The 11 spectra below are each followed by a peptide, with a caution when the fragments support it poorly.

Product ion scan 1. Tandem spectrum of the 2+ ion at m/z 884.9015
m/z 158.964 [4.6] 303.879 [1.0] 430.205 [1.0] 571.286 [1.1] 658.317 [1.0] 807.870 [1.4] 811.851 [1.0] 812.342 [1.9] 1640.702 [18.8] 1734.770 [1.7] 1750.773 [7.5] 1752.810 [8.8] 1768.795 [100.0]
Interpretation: REGVEKEEEEEQQK, carrying a sodium ion in place of a proton (+21.982 Da) at an undetermined site
Chance of being right: 0.40
Peak identities: [(571.286, "b5"), (811.851, "b13^2+"), (812.342, "y6"), (1768.795, "precursor")]

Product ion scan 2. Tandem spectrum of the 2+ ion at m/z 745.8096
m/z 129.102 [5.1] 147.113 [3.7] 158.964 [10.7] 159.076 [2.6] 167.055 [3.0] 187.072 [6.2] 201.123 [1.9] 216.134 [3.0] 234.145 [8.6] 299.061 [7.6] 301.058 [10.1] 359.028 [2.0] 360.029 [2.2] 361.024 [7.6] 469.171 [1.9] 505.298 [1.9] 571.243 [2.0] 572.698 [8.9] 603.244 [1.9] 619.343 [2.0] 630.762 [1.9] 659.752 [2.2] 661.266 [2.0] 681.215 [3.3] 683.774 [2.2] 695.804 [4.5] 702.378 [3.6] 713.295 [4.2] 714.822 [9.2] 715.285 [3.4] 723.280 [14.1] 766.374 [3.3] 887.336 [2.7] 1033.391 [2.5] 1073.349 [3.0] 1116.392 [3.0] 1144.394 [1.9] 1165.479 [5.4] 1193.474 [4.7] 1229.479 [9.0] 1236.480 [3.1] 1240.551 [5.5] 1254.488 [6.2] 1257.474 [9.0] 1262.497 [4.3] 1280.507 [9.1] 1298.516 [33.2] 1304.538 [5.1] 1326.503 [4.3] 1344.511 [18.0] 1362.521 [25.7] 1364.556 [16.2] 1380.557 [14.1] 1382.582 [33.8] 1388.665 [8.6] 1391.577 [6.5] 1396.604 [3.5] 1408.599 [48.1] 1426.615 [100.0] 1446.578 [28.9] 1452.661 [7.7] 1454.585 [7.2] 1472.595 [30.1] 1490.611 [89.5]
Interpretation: GEVTANDM[+15.9949]NSAISK with a calcium ion in place of two protons (+37.947 Da) (unlocalised)
Chance of being right: 0.40
Peak identities: [(129.102, "y1-H2O"), (147.113, "y1"), (159.076, "a2"), (187.072, "b2"), (216.134, "y2-H2O"), (234.145, "y2"), (505.298, "y5"), (571.243, "y11-CH4SO^2+"), (603.244, "y11^2+"), (619.343, "y6"), (702.378, "y7-CH4SO"), (766.374, "y7"), (1033.391, "y9"), (1073.349, "b10"), (1116.392, "a11"), (1144.394, "b11"), (1193.474, "b12-CH4SO"), (1229.479, "a12"), (1240.551, "y12-CH4SO"), (1257.474, "b12"), (1280.507, "b13-CH4SO"), (1304.538, "y12"), (1326.503, "b13-H2O"), (1344.511, "b13"), (1490.611, "precursor")]

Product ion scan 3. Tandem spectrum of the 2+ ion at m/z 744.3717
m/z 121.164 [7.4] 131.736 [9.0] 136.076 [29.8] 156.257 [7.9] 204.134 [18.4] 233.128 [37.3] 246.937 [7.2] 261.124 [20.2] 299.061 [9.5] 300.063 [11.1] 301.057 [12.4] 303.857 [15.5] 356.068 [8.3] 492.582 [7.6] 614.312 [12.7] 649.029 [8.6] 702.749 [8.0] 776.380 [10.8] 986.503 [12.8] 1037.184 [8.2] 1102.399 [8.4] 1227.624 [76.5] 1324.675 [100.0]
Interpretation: YPPGSPISQELN[+0.9840]GK
Chance of being right: 0.85
PTMs: deamidation on N12
Precursor mass error: -1.0 ppm
Backbone bonds with an ion: 4 of 13
Peak identities: [(136.076, "imm(Y)"), (204.134, "y2"), (233.128, "a2"), (261.124, "b2"), (614.312, "y12^2+"), (776.380, "y7"), (1227.624, "y12"), (1324.675, "y13")]

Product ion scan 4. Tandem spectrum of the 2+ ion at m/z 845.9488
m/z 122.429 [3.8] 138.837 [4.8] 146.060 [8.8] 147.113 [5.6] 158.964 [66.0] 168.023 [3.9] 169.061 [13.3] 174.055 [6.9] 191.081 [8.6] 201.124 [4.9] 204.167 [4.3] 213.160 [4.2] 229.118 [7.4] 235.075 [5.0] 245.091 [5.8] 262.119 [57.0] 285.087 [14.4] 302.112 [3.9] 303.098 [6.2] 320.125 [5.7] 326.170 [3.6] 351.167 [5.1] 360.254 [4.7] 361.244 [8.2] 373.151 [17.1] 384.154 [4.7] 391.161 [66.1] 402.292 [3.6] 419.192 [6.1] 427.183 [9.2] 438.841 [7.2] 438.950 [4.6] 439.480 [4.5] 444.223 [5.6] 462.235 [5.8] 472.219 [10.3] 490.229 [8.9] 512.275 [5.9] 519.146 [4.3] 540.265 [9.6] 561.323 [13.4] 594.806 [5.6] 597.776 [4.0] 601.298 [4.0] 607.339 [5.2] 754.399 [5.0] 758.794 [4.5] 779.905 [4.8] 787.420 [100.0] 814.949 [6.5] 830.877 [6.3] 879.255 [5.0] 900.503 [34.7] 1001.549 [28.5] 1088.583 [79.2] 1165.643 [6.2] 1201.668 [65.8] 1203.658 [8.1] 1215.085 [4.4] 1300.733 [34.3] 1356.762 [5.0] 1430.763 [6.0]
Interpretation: AW[+3.9949]EVLSTLPEAELTK
Chance of being right: 0.85
PTMs: oxidation to kynurenine on W2
Precursor mass error: +0.3 ppm
Backbone bonds with an ion: 9 of 14
Peak identities: [(147.113, "y1"), (201.124, "internal-LS"), (213.160, "internal-VL"), (229.118, "internal-EV"), (262.119, "b2"), (302.112, "internal-W[+3.9949]E-H2O"), (320.125, "internal-W[+3.9949]E"), (361.244, "y3"), (373.151, "b3-H2O"), (391.161, "b3"), (419.192, "internal-W[+3.9949]EV"), (427.183, "internal-PEAE"), (462.235, "a4"), (472.219, "b4-H2O"), (490.229, "b4"), (540.265, "internal-PEAEL"), (561.323, "y5"), (787.420, "y7"), (900.503, "y8"), (1088.583, "y10"), (1201.668, "y11"), (1300.733, "y12")]

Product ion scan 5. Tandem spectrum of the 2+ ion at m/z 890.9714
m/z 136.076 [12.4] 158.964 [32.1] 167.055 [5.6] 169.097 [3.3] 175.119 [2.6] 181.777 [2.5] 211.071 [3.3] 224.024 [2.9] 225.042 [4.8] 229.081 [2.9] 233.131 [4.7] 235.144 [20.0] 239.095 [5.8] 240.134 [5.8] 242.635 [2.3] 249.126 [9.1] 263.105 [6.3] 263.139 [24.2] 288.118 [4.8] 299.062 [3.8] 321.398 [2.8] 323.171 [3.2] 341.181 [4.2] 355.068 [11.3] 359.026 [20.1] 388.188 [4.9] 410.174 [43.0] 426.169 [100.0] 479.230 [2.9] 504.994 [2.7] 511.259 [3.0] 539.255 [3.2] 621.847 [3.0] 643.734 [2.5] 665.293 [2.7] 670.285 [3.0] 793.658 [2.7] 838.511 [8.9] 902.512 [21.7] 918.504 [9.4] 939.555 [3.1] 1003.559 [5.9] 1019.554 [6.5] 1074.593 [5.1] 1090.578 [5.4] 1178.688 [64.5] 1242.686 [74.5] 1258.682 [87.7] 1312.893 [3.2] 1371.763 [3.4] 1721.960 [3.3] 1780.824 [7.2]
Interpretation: YVM[+15.9949]IPAATPSLM[+31.9898]IGLR
Chance of being right: 0.40
Peak identities: [(136.076, "imm(Y)"), (175.119, "y1"), (235.144, "a2"), (240.134, "internal-PAA"), (263.139, "b2"), (341.181, "internal-PAAT"), (410.174, "b3"), (918.504, "y8"), (1019.554, "y9"), (1090.578, "y10"), (1258.682, "y12"), (1371.763, "y13")]

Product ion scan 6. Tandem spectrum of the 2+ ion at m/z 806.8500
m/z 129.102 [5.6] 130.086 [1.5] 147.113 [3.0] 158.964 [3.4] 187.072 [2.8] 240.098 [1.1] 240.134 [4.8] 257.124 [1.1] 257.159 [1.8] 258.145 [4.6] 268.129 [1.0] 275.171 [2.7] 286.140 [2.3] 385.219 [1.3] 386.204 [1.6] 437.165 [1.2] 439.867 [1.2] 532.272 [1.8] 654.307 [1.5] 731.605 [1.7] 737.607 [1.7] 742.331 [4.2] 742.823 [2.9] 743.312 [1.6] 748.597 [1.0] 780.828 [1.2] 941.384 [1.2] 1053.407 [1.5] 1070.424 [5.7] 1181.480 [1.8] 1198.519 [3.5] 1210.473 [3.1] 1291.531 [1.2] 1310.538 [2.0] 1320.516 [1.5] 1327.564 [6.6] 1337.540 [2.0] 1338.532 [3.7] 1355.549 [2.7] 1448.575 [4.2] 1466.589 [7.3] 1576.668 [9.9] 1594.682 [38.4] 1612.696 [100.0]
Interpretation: EGVEKEEEEEQQK plus a sodium ion in place of a proton (+21.982 Da), site not determined
Chance of being right: 0.90
Peak identities: [(129.102, "y1-H2O"), (130.086, "y1-NH3"), (147.113, "y1"), (187.072, "b2"), (257.159, "y2-H2O"), (258.145, "a3"), (268.129, "b3-H2O"), (275.171, "y2"), (286.140, "b3"), (385.219, "y3-H2O"), (386.204, "y3-NH3"), (532.272, "y4"), (654.307, "b6-H2O"), (742.331, "y12^2+"), (941.384, "y7"), (1053.407, "y8-NH3"), (1070.424, "y8"), (1198.519, "y9"), (1210.473, "b10"), (1310.538, "y10-NH3"), (1320.516, "b11-H2O"), (1327.564, "y10"), (1338.532, "b11"), (1448.575, "b12-H2O"), (1466.589, "b12"), (1612.696, "precursor")]

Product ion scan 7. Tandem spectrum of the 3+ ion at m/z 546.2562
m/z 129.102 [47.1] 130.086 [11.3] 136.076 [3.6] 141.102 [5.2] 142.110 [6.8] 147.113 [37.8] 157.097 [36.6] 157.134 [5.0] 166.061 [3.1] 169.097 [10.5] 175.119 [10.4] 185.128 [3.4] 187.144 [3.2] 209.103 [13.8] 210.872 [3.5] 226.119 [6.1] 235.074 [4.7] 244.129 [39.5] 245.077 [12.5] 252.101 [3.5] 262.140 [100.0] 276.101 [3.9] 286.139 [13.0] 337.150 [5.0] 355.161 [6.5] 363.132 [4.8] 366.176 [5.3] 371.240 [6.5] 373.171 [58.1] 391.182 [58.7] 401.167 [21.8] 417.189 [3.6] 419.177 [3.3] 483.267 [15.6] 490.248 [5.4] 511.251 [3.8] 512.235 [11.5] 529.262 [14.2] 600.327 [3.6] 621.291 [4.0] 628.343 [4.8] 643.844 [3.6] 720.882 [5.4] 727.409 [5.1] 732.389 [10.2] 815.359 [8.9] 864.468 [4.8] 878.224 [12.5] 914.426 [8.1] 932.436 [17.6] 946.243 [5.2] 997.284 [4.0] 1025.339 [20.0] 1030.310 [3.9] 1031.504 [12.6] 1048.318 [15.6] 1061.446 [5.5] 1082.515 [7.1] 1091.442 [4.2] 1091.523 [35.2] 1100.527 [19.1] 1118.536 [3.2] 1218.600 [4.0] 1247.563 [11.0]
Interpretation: AHPHTW[+31.9898]AVVSM[+15.9949]QPAG
Chance of being right: 0.35
Peak identities: [(209.103, "b2"), (226.119, "y3-H2O"), (244.129, "y3"), (355.161, "y4-NH3"), (417.189, "b7^2+"), (815.359, "b7-H2O"), (914.426, "b8-H2O"), (932.436, "b8"), (1031.504, "b9"), (1100.527, "b10-H2O"), (1118.536, "b10"), (1247.563, "b11-H2O")]

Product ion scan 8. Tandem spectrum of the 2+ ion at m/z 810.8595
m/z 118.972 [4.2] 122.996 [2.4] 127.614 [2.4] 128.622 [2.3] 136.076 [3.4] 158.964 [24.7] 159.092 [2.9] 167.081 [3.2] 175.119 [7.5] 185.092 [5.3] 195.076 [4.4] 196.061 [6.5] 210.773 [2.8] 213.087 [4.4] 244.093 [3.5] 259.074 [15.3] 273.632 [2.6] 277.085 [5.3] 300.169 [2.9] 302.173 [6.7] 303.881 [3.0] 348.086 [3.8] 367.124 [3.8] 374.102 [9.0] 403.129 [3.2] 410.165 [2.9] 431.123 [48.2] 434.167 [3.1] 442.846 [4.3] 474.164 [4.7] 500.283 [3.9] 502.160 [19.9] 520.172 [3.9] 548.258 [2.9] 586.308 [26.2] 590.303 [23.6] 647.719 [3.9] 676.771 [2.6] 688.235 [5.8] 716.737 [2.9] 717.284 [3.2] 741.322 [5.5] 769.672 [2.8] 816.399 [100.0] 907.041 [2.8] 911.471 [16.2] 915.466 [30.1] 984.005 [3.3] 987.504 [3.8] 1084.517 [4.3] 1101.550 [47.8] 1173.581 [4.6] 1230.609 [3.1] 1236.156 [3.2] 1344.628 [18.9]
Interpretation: EM[+15.9949]DGAWVPEPW[+3.9949]GAR
Chance of being right: 0.35
Peak identities: [(159.092, "imm(W)"), (175.119, "y1"), (213.087, "b2-CH4SO"), (244.093, "internal-DGA"), (259.074, "b2-H2O"), (277.085, "b2"), (374.102, "b3-H2O"), (431.123, "b4-H2O"), (502.160, "b5-H2O"), (520.172, "b5"), (590.303, "y5"), (688.235, "b6-H2O"), (741.322, "b7-CH4SO"), (816.399, "y7"), (915.466, "y8"), (1084.517, "y9-NH3"), (1101.550, "y9"), (1344.628, "y12")]

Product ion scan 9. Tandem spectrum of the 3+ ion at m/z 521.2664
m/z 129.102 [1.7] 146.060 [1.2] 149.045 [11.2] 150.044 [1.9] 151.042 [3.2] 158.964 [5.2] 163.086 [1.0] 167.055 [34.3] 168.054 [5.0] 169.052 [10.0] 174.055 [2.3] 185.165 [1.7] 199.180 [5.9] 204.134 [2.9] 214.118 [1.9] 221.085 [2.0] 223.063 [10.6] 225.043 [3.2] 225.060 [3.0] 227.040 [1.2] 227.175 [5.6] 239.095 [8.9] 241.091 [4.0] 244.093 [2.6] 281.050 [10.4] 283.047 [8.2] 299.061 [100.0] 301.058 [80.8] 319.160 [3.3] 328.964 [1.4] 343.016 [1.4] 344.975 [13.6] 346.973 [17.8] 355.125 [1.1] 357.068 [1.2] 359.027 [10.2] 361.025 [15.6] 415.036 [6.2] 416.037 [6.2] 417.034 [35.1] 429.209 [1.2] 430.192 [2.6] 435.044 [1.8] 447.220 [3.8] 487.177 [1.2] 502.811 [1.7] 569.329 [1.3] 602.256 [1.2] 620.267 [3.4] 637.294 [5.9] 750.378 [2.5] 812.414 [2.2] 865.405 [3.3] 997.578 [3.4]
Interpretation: ILVNEQDLW[+3.9949]QDGK
Chance of being right: 0.40
Peak identities: [(129.102, "y1-H2O"), (199.180, "a2"), (204.134, "y2"), (227.175, "b2"), (319.160, "y3"), (429.209, "y4-H2O"), (430.192, "y4-NH3"), (447.220, "y4"), (569.329, "b5"), (620.267, "y5-NH3"), (637.294, "y5"), (750.378, "y6"), (812.414, "b7"), (865.405, "y7")]

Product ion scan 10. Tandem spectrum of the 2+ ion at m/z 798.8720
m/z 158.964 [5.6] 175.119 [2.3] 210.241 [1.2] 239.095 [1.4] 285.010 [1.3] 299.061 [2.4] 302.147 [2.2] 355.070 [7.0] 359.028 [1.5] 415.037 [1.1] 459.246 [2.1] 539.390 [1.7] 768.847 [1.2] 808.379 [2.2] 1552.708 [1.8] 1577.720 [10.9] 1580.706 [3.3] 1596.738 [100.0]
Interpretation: AIQTEKDSNEHFR with a sodium ion in place of a proton (+21.982 Da); the site is not settled
Chance of being right: 0.40
Peak identities: [(175.119, "y1"), (459.246, "y3"), (808.379, "b7"), (1596.738, "precursor")]

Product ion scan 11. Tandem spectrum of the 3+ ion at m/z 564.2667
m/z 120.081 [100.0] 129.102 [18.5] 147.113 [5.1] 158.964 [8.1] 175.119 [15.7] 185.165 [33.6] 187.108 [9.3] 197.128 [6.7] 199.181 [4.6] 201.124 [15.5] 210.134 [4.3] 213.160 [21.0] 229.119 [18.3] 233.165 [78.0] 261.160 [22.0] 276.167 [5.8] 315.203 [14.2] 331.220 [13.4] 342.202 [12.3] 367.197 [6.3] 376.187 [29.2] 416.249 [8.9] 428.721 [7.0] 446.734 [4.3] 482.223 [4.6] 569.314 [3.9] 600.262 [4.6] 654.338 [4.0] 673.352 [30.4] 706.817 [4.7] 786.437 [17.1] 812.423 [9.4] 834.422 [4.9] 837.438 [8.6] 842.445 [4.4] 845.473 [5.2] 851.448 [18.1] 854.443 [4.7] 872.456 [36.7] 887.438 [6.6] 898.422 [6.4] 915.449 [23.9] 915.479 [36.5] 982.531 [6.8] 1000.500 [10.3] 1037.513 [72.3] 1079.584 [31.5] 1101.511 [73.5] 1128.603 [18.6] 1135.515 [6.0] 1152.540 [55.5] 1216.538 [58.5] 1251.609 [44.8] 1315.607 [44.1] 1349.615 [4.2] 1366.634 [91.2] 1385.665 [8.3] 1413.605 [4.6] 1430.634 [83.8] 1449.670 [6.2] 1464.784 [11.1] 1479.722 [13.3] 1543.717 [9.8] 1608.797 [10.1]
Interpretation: FLDVN[+0.9840]GEPM[+15.9949]NPERR
Chance of being right: 0.85
Other candidates: FLDVN[+0.9840]GEP[+15.9949]MNPERR, probability 0.05
The doubt is over which residue is modified.
PTMs: deamidation on N5 and oxidation on M9
Precursor mass error: +0.1 ppm
Backbone bonds with an ion: 8 of 13
Peak identities (first sequence): [(120.081, "imm(F)"), (175.119, "y1"), (201.124, "internal-LD-CO"), (229.119, "internal-LD"), (233.165, "a2"), (261.160, "b2"), (331.220, "y2"), (376.187, "b3"), (600.262, "y10-NH3^2+"), (654.338, "y5-NH3"), (706.817, "y12-H2O^2+"), (851.448, "y7-CH4SO"), (898.422, "y7-NH3"), (915.449, "y7"), (1037.513, "y9-CH4SO"), (1101.511, "y9"), (1152.540, "y10-CH4SO"), (1216.538, "y10"), (1251.609, "y11-CH4SO"), (1315.607, "y11"), (1366.634, "y12-CH4SO"), (1413.605, "y12-NH3"), (1430.634, "y12"), (1479.722, "y13-CH4SO"), (1543.717, "y13")]

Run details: This sample is of Nitrososphaera viennensis EN76 origin. Enzyme: trypsin. Acquisition instrument: Q Exactive HF. Fragment m/z values are singly charged equivalents where a charge could be assigned, and as recorded otherwise.